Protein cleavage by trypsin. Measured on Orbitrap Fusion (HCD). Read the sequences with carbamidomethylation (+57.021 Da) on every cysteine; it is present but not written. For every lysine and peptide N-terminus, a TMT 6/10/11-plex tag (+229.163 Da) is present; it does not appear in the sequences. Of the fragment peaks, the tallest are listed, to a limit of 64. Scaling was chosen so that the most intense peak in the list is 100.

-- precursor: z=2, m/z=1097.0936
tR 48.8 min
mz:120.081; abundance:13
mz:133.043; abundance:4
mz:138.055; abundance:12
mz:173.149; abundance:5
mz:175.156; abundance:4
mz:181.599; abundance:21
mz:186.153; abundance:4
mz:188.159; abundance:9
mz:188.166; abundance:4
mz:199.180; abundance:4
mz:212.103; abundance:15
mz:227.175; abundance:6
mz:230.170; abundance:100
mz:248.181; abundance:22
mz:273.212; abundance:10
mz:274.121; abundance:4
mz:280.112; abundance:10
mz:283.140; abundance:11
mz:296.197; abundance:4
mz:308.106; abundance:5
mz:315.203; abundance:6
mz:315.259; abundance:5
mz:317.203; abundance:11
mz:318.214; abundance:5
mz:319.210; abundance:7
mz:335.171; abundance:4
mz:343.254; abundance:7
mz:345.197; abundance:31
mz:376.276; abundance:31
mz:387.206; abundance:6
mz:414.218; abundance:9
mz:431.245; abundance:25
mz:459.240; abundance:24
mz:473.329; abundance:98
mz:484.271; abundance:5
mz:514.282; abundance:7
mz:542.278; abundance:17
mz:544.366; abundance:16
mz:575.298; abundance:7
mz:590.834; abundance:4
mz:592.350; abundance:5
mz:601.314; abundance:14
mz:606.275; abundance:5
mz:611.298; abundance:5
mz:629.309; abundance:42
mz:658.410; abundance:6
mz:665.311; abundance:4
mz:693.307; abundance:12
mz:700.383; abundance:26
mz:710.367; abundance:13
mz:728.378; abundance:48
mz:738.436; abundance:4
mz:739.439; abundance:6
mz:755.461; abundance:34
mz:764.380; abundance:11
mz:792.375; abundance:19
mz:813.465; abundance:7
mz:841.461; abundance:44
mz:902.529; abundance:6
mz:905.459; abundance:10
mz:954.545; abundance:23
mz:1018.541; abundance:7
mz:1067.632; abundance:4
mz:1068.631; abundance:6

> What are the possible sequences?
DNM(+15.99)SVILICFPNAPK, firm, 99%

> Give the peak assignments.
120.081 immonium F | 133.043 immonium C(cam) | 230.170 intact tag | 283.140 int. PNA | 317.203 a1 | 345.197 b1 | 376.276 y1 | 387.206 int. LIC | 431.245 a2 | 459.240 b2 | 473.329 y2 | 542.278 b3-CH4SO | 544.366 y3 | 606.275 b3 | 629.309 b4-CH4SO | 658.410 y4 | 665.311 a4 | 693.307 b4 | 728.378 b5-CH4SO | 738.436 y5-NH3 | 755.461 y5 | 764.380 a5 | 792.375 b5 | 841.461 b6-CH4SO | 902.529 y6 | 905.459 b6 | 954.545 b7-CH4SO | 1018.541 b7 | 1067.632 b8-CH4SO

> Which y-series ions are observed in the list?
y1, y2, y3, y4, y5 and y6.